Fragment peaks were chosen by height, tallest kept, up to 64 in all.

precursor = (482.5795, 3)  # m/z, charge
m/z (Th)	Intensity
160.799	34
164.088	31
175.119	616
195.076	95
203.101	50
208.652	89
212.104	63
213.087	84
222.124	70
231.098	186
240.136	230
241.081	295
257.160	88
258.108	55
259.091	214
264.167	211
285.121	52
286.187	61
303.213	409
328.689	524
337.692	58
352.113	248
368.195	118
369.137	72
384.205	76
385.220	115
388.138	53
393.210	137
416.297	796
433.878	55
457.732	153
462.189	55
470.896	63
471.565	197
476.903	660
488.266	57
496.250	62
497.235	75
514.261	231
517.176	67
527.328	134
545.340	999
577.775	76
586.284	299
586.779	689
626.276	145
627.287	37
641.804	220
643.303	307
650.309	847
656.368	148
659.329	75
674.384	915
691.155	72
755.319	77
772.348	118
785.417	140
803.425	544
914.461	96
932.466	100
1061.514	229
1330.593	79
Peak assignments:
  175.119 y1
  208.652 y3++
  231.098 int EE-CO
  240.136 b2-NH3
  241.081 int EE-H2O
  257.160 b2
  258.108 int QE
  259.091 int EE
  264.167 y4-H2O++
  286.187 y2-NH3
  303.213 y2
  328.689 y5-H2O++
  337.692 y5++
  368.195 b3-NH3
  385.220 b3
  393.210 y6-H2O++
  416.297 y3
  457.732 y7-H2O++
  476.903 precursor-NH3+++
  496.250 b4-H2O
  497.235 b4-NH3
  514.261 b4
  517.176 int EEEE
  527.328 y4-H2O
  545.340 y4
  586.284 y9-H2O++
  586.779 y9-NH3++
  626.276 b5-NH3
  643.303 b5
  650.309 y10-H2O++
  656.368 y5-H2O
  674.384 y5
  755.319 b6-NH3
  772.348 b6
  785.417 y6-H2O
  803.425 y6
  914.461 y7-H2O
  932.466 y7
  1061.514 y8
Rank 1: KQQEEEEELKR (firm, 99%)
Molecular formula: C59H100N18O24 | Calculated mass: 1444.7158 Da | Error: +0.6 ppm | Matched intensity: 85% | Backbone bonds with an ion: 9 of 10 | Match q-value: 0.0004 | Measured neutral mass: 1444.717 Da

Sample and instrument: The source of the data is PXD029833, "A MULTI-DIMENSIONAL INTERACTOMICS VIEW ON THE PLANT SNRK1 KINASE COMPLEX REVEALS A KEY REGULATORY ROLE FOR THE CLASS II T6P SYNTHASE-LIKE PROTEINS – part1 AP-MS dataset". Sample organism: Arabidopsis thaliana. Peptides were generated by digestion with trypsin.